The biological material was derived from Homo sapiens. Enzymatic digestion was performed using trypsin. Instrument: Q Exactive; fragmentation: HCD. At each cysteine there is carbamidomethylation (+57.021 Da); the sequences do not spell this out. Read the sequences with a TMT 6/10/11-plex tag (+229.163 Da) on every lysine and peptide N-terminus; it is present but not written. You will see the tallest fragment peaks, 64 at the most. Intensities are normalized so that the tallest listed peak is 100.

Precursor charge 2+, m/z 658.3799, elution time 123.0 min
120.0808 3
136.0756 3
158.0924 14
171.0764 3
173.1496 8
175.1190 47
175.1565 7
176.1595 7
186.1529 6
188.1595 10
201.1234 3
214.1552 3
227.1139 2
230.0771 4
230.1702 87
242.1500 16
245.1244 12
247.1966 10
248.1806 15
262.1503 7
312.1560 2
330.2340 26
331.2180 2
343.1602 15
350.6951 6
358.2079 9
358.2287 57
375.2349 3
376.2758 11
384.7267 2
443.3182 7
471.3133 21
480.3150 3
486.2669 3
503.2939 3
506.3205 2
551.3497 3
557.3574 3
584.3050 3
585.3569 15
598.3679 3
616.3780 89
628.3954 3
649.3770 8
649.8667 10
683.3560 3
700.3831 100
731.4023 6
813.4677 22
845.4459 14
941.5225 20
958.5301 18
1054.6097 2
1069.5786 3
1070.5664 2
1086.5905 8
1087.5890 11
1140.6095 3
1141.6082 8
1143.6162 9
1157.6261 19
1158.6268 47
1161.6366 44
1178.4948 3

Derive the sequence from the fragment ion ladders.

From precursor m/z 658.3799 and charge 2+, the neutral mass comes to 1314.745 Da.

Here is the y series, read from the C-terminus and starting from water plus a proton (19.018):
y1 175.1190: +156.1012 = R
y2 262.1503: +87.0313 = S
y3 375.2349: +113.0846 = L/I
y4 503.2939: +128.0590 = Q
y5 616.3780: +113.0841 = L/I
y6 731.4023: +115.0243 = D
y7 845.4459: +114.0436 = N
y8 958.5301: +113.0842 = L/I
Last y ion to whole peptide (MH+): 357.22 = Q with the terminal +229.16

b-ion ladder, read starting at the N-terminus, from a single proton (1.007):
b1 358.2287: +357.2214 = Q with the terminal +229.16
b2 471.3133: +113.0846 = L/I
b3 585.3569: +114.0436 = N
b4 700.3831: +115.0262 = D
b5 813.4677: +113.0846 = L/I
b6 941.5225: +128.0548 = Q
b7 1054.6097: +113.0872 = L/I
Last b ion to MH+ minus water: 243.13 = a gap that fits R + S (order open)

The match is QINDIQLSR (calculated mass 1314.746 Da). Telling L from I takes more than these masses.

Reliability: firm, 99%
Assigned peaks:
m/z 175.12: y1
m/z 262.15: y2
m/z 375.23: y3
m/z 503.29: y4
m/z 616.38: y5
m/z 731.40: y6
m/z 845.45: y7
m/z 958.53: y8
m/z 358.23: b1
m/z 471.31: b2
m/z 585.36: b3
m/z 700.38: b4
m/z 813.47: b5
m/z 941.52: b6
m/z 1054.61: b7
m/z 158.09: y1-NH3
m/z 245.12: y2-NH3
m/z 358.21: y3-NH3
m/z 486.27: y4-NH3
m/z 598.37: y5-H2O
m/z 683.36: b4-NH3
m/z 330.23: a1
m/z 443.32: a2
m/z 557.36: a3
m/z 649.38: precursor-H2O²⁺
m/z 649.87: precursor-NH3²⁺
m/z 201.12: int LS
m/z 214.16: int IQ-CO
m/z 230.08: int ND
m/z 242.15: int IQ
m/z 343.16: int IND
m/z 230.17: intact tag